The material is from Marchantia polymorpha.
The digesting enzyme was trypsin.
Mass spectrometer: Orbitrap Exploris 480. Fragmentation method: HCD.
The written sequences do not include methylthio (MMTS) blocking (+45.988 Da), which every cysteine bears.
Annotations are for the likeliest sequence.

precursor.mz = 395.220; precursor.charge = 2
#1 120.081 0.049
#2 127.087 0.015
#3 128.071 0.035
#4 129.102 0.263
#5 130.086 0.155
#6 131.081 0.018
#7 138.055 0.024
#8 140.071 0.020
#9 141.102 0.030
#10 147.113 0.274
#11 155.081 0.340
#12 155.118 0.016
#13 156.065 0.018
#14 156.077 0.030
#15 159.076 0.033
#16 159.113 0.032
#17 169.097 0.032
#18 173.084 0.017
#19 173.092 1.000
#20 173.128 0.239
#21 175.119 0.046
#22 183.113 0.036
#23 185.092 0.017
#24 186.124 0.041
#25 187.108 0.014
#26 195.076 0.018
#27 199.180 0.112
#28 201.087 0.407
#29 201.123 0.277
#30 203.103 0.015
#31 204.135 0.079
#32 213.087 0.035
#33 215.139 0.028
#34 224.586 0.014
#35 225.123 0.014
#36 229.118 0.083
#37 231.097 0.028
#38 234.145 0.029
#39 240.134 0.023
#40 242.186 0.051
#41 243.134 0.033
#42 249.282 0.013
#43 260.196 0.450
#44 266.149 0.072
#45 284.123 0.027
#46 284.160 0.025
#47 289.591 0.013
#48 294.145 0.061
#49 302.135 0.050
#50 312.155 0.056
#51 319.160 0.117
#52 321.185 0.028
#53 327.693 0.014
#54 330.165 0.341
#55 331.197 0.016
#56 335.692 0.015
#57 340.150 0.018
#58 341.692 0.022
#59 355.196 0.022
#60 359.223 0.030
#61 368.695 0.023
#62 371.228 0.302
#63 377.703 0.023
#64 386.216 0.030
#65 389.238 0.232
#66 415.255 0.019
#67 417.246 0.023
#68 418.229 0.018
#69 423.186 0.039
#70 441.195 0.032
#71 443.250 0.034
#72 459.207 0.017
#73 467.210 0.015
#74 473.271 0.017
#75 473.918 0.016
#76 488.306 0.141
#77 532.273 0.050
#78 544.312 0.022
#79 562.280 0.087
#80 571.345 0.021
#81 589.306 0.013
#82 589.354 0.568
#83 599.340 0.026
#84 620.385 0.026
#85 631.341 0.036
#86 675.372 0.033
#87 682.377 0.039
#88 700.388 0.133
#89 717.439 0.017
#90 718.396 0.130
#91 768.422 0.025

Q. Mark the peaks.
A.
a2+	173.09
y5+	589.35
y2+	260.20
b2+	201.09
ETV internal	330.17
y3-H2O+	371.23
TV internal	201.12
y1+	147.11
y1-H2O+	129.10
TV-CO internal	173.13
y3+	389.24
y1-NH3+	130.09
y4+	488.31
y6-H2O+	700.39
y6+	718.40
VE internal	229.12
ETV-H2O internal	312.16
y2-H2O+	242.19
b3+	302.14
TV-H2O internal	183.11
ET-H2O internal	213.09
TVEL internal	443.25
EL internal	243.13
precursor-H2O++	386.22
EL-CO internal	215.14
ET internal	231.10
b3-H2O+	284.12
y5-H2O+	571.35
ETVE internal	459.21
ET-CO internal	203.10
EL-H2O internal	225.12

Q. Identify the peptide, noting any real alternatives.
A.
#1 AETVELK	0.99